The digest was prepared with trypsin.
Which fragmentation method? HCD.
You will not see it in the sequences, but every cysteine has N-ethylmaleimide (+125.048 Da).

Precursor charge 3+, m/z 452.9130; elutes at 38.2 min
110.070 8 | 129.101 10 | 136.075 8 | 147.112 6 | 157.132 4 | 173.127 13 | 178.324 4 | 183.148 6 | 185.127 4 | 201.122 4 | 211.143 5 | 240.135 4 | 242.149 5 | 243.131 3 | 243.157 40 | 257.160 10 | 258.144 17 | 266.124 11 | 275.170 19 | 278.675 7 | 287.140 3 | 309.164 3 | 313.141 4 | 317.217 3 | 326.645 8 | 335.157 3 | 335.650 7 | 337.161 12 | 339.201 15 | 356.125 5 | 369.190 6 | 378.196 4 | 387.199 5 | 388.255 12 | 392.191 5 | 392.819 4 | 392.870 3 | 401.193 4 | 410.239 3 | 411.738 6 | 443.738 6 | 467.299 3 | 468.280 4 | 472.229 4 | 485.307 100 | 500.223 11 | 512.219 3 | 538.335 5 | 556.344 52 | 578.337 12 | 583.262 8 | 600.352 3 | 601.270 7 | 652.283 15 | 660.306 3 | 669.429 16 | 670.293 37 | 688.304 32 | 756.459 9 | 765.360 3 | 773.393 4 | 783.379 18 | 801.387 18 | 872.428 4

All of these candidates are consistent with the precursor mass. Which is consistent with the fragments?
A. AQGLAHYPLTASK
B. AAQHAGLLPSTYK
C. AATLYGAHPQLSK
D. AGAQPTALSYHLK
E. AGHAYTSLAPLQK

Answer: E (AGHAYTSLAPLQK).

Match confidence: 99%
Fragment assignments: immonium H at 110.070 | y1-H2O at 129.101 | immonium Y at 136.075 | y1 at 147.112 | internal LA-CO at 157.132 | internal SL-CO at 173.127 | internal PL-CO at 183.148 | internal LA at 185.127 | internal SL at 201.122 | internal PL at 211.143 | internal LQ at 242.149 | y4++ at 243.157 | y2-H2O at 257.160 | y2-NH3 at 258.144 | b3 at 266.124 | y2 at 275.170 | y5++ at 278.675 | a4 at 309.164 | b7-H2O++ at 335.650 | b4 at 337.161 | internal PLQ at 339.201 | y3 at 388.255 | b8-H2O++ at 392.191 | b8++ at 401.193 | internal APLQ at 410.239 | y4-H2O at 467.299 | y4-NH3 at 468.280 | a5 at 472.229 | y4 at 485.307 | b5 at 500.223 | y5 at 556.344 | b6-H2O at 583.262 | b6 at 601.270 | a7 at 660.306 | y6 at 669.429 | b7-H2O at 670.293 | b7 at 688.304 | y7 at 756.459 | a8 at 773.393 | b8-H2O at 783.379 | b8 at 801.387 | b9 at 872.428